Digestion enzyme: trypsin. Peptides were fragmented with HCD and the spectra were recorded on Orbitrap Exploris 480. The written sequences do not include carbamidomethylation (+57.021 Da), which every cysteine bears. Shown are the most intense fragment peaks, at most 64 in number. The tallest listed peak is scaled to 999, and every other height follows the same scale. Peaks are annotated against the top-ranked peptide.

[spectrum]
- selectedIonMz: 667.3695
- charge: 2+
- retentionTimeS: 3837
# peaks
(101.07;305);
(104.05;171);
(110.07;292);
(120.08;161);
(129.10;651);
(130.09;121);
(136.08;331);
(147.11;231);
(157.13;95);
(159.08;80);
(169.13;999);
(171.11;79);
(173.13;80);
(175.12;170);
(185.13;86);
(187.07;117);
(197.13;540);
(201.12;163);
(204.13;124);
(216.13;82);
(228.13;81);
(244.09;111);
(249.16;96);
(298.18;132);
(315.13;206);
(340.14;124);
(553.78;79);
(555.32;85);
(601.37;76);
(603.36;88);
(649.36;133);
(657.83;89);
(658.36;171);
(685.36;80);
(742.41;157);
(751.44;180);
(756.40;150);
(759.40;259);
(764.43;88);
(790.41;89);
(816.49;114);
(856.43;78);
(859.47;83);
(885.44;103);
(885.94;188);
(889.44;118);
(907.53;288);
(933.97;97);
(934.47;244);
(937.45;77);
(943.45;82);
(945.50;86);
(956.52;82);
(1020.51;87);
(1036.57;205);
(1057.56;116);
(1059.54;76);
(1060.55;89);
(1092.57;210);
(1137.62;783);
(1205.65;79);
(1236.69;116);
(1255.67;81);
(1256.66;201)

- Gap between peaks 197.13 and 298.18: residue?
  The gap amounts to 101.05; the matching residue is threonine (T) at residue mass 101.05.

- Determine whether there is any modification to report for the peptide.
  None to report.

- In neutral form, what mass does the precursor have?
  Multiplying (m/z − 1.00728) by 2 gives a neutral mass of 1332.724 Da.

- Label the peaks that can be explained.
  147.11	y1+ +K
751.44	y6+
907.53	y8+ +GV
1036.57	y9+ +E
1137.62	y10+ +T
1236.69	y11+ +V
197.13	b2+ +PV
298.18	b3+ +T
859.47	b8+
129.10	y1-H2O+
130.09	y1-NH3+
169.13	a2+
136.08	Y immonium

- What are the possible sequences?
  PVTEGVYLNTIK
Reliability: almost certain